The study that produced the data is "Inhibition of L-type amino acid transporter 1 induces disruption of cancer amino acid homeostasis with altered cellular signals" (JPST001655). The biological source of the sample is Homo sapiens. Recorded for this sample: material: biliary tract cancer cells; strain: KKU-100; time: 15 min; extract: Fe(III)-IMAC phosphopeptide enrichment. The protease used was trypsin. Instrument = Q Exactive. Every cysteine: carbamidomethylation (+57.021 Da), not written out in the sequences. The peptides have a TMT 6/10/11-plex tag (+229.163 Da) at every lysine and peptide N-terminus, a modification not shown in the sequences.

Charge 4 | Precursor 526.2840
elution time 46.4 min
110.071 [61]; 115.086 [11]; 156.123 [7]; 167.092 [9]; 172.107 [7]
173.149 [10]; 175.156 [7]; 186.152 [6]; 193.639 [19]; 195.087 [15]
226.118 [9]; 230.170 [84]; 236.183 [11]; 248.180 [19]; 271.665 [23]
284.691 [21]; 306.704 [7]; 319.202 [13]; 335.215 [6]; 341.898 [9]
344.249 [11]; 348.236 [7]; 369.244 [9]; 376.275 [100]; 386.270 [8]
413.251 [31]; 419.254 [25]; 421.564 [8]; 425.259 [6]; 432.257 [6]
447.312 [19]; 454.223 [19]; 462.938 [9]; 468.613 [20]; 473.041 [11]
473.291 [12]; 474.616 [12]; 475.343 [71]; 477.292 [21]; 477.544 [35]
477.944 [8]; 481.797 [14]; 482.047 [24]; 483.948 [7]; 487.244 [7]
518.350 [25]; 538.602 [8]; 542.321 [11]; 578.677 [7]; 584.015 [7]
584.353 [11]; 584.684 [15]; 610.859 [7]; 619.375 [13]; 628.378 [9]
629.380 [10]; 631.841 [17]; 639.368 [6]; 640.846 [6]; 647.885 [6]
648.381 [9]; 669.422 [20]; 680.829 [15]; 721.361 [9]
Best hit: RLS(ph)S(ph)GKADGHVK [99%]
PTMs: phosphorylation on S3 and phosphorylation on S4 | Theoretical neutral mass: 2101.1055 Da | Precursor error: +0.7 ppm | Intensity explained: 37% | Backbone bonds with an ion: 5 of 11 | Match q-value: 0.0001 | Protein match: Triple functional domain protein (TRIO, O75962) | Organism: Homo sapiens | Neutral mass: 2101.107 Da | Stretches of unproven order: L2-D8
Matched peaks: 110.071 Imm-H, 193.639 b1++, 230.170 cleaved tag, 284.691 b3-H3PO4++, 306.704 y3++, 335.215 y4++, 376.275 y1, 386.270 b1, 475.343 y2, 669.422 y4